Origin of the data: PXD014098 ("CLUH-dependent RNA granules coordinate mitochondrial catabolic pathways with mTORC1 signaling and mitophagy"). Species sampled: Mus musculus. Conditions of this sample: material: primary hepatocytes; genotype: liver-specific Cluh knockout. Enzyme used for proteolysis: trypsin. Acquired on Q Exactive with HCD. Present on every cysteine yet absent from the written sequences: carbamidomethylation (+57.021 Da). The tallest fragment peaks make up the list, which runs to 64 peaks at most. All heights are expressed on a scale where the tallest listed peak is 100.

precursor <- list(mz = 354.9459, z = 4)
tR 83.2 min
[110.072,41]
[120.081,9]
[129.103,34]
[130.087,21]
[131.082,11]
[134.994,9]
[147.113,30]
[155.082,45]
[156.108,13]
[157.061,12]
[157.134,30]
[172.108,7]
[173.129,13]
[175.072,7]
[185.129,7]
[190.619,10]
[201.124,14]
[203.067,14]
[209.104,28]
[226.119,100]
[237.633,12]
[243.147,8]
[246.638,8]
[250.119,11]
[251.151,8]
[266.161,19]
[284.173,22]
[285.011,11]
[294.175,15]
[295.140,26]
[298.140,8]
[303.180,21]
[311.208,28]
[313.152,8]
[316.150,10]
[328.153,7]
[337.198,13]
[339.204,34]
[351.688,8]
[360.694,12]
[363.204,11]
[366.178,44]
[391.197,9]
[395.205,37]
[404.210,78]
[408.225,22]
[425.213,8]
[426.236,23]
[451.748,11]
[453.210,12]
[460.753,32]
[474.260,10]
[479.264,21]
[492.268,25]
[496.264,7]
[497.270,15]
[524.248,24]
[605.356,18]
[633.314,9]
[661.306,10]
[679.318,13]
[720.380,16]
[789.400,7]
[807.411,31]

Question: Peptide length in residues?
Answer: A total of 14 residues.

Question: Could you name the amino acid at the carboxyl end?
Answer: K = lysine.

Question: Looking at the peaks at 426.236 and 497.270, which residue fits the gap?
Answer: The residue mass of alanine (A) is 71.037, which matches the gap of 71.034.

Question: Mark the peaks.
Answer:
* 226.12 = b3
* 404.21 = y7^2+
* 155.08 = b2
* 366.18 = DLH internal
* 110.07 = imm. H
* 395.21 = y7-H2O^2+
* 129.10 = y1-H2O
* 339.20 = b4
* 460.75 = y8^2+
* 807.41 = y7
* 157.13 = AL-CO internal
* 147.11 = y1
* 209.10 = HA internal
* 311.21 = a4
* 492.27 = y4
* 426.24 = b5
* 284.17 = y2
* 408.23 = b5-H2O
* 130.09 = y1-NH3
* 479.26 = b6-H2O
* 303.18 = y5^2+
* 266.16 = y2-H2O
* 605.36 = y5
* 720.38 = y6
* 497.27 = b6
* 203.07 = SD internal
* 201.12 = LS internal
* 337.20 = y3-H2O
* 173.13 = LS-CO internal
* 453.21 = SDLH internal
* 360.69 = y6^2+
* 451.75 = y8-H2O^2+
* 474.26 = y4-H2O
* 316.15 = LSD internal
* 351.69 = y6-H2O^2+
* 298.14 = LSD-H2O internal
* 246.64 = y4^2+
* 251.15 = LH internal
* 789.40 = y7-H2O
* 185.13 = AL internal
* 175.07 = SD-CO internal

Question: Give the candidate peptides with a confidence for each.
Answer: PGALSALSDLHAHK (0.99)

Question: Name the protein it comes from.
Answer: Hemoglobin subunit alpha (Hba, P01942), residues 78 to 91 (not unique: other genes encoding it, 7).